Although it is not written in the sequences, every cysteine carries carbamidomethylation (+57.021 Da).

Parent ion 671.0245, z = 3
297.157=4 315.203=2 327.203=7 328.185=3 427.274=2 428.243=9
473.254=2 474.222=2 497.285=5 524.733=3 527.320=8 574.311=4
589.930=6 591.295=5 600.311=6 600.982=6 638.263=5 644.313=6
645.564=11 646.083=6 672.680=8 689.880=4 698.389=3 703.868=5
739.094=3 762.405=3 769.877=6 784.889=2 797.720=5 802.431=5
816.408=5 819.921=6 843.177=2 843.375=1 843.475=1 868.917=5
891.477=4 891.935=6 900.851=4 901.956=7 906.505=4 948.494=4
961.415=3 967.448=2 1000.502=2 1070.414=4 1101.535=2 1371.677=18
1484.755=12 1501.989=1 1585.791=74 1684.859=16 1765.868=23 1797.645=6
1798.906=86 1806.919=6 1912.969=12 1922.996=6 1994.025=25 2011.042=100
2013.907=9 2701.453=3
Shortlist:
* VINVTLPDEK[hydroxyisobutyryl]QNYVHR (tentative)
Neutral mass: 2010.052 Da
What each peak is: y14 = 1798.906 | y12 = 1585.791 | y10 = 1371.677 | y13 = 1684.859 | y11 = 1484.755 | b5 = 527.320 | b3 = 327.203 | y14+++ = 600.311 | y6 = 816.408 | y4 = 574.311 | y12-NH3++ = 784.889

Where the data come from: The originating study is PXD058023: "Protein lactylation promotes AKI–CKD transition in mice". The sample was taken from Mus musculus. Sample conditions: material: kidney. Proteins were digested with trypsin. MS instrument: timsTOF Pro. These are deconvoluted peaks, so an ion of higher charge, the precursor included, can appear at its 1+ m/z.